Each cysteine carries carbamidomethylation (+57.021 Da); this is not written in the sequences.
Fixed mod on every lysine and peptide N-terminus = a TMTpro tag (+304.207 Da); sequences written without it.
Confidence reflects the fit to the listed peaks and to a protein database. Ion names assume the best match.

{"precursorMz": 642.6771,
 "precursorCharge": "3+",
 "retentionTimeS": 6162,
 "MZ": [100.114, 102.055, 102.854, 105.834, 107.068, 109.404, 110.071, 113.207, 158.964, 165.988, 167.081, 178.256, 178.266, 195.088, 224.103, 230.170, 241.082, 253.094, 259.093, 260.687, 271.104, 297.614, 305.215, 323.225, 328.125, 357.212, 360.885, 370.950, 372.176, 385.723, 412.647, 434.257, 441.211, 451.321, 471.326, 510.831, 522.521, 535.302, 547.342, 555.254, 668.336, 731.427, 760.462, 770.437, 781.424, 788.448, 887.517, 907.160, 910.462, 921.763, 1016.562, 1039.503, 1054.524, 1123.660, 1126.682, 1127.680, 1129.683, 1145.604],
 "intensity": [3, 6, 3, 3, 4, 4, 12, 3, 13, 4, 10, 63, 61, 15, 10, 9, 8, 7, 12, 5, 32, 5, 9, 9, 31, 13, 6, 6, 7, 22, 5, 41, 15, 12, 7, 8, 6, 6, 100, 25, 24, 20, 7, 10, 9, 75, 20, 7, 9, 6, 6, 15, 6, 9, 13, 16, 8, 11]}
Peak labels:
102.06 → imm E
110.07 → imm H
195.09 → int GH
241.08 → int EE-H2O
253.09 → y2-H2O
259.09 → int EE
271.10 → y2
305.22 → tag ion
328.13 → y3
372.18 → int EEL
434.26 → b1
441.21 → y4
547.34 → b2
555.25 → y5
668.34 → y6
731.43 → b4
770.44 → b5-H2O
781.42 → y7
788.45 → b5
887.52 → b6
910.46 → y8
1016.56 → b7
1039.50 → y9
1145.60 → b8
Shortlist:
- ELPSGVEELLNLGHD (99%)
Modified residues: only the fixed ones
Error: +1.5 ppm
Matched intensity: 58%
Source protein: Major vault protein (Mvp, Q9EQK5)
Taxon: Mus musculus
Observed mass: 1925.009 Da
Residues whose order the peaks leave open: P3-S4, H14-D15

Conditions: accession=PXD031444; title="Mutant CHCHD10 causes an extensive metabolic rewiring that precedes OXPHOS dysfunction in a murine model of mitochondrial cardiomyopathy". The analysed material came from Mus musculus. Digestion protease: trypsin. Note that the data were acquired on Orbitrap Fusion Lumos with HCD fragmentation.